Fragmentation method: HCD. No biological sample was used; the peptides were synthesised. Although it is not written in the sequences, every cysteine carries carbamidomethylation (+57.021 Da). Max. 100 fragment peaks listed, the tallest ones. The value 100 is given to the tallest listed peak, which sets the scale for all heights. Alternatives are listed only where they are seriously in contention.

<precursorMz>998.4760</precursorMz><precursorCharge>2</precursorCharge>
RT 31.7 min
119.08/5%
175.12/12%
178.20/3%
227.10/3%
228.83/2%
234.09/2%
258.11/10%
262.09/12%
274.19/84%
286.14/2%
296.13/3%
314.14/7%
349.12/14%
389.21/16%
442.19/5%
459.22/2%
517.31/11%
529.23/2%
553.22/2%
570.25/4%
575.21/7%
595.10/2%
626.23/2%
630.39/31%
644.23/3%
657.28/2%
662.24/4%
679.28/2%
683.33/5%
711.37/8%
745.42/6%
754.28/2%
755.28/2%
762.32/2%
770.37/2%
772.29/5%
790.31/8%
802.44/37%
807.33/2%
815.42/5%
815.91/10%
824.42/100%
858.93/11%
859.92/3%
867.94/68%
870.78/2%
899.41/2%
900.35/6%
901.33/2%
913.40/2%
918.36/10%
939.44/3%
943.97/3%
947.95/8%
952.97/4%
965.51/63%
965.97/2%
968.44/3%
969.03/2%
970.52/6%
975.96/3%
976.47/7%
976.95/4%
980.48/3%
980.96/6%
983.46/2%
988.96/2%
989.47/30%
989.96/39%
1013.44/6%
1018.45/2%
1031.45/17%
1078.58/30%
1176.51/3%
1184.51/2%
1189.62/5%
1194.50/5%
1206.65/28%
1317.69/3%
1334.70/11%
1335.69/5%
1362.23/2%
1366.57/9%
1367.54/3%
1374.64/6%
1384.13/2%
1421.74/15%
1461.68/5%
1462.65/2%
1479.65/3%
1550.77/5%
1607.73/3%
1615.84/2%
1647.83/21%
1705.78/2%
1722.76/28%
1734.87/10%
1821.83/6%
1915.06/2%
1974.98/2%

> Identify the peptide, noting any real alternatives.
TCSPESQQIYGDIKDVR, near certain

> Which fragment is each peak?
824.42 = y14(2+); 274.19 = y2; 867.94 = y15(2+); 965.51 = y8; 989.96 = precursor-17(2+); 802.44 = y7; 630.39 = y5; 989.47 = precursor-18(2+); 1078.58 = y9; 1722.76 = b15; 1206.65 = y10; 1647.83 = y14; 1031.45 = b9; 389.21 = y3; 1421.74 = y12; 349.12 = b3; 262.09 = b2; 175.12 = y1; 517.31 = y4; 858.93 = y15-18(2+); 1334.70 = y11; 918.36 = b8; 815.91 = y14-17(2+); 1734.87 = y15; 1366.57 = b12; 790.31 = b7; 947.95 = y16(2+); 711.37 = y12(2+); 575.21 = b5; 314.14 = int SPE; 1013.44 = b9-18; 745.42 = y6; 1821.83 = b16; 900.35 = b8-18; 1550.77 = y13; 1194.50 = b10; 683.33 = int PESQQI; 815.42 = y14-18(2+); 442.19 = int PESQ; 1189.62 = y10-17; 772.29 = b7-18; 662.24 = b6; 570.25 = int PESQQ; 1317.69 = y11-17; 227.10 = int PE; 644.23 = b6-18; 1479.65 = b13; 939.44 = y16-17(2+); 1607.73 = b14; 296.13 = int SPE-18; 234.09 = a2; 901.33 = b8-17; 286.14 = int GDI

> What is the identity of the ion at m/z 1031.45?
The peak at m/z 1031.45 belongs to b9, i.e. the first 9 residues (TCSPESQQI), charge 1+.

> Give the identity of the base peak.
m/z 824.42: y14(2+), the last 14 residues (PESQQIYGDIKDVR), charge 2+.